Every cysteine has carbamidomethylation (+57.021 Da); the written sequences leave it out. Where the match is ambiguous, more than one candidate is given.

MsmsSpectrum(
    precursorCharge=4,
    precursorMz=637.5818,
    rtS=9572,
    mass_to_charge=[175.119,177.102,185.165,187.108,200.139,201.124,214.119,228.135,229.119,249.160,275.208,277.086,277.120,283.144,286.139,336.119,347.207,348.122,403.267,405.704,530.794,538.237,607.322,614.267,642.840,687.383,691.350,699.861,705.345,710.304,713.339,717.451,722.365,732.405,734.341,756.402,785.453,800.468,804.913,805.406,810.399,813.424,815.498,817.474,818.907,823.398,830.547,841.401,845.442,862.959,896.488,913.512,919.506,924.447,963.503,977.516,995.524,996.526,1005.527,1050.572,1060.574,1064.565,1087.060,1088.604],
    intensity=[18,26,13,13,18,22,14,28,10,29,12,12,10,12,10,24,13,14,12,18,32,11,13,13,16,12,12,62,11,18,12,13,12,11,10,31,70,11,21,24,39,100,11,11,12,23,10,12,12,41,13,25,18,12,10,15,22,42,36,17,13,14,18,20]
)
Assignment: AVGFYGDLVNINAYHQPGVEAGKK
Confidence: firm, 99%
Formula: C116H175N31O34; Calculated mass: 2546.2918 Da; Precursor error: +2.5 ppm; Neutral mass: 2546.298 Da
Interpreted peaks:
200.139 → a3
201.124 → int DL-CO
214.119 → int VN
228.135 → b3
229.119 → int DL
275.208 → y2
286.139 → int GDL
336.119 → int YGD
403.267 → y4
607.322 → y11^2
642.840 → y12^2
691.350 → y13-NH3^2
699.861 → y13^2
756.402 → y14^2
785.453 → y8
804.913 → y15-NH3^2
813.424 → y15^2
823.398 → b8
862.959 → y16^2
896.488 → y9-NH3
913.512 → y9
919.506 → y17^2
996.526 → y19-H2O^2
1005.527 → y19^2
1050.572 → y10
1087.060 → y20^2

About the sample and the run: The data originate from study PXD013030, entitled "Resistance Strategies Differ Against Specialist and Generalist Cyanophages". Sample conditions: organism: Synechococcus; treatment: cyanophage infection. Digested with trypsin. Instrument and fragmentation method: Q Exactive, HCD.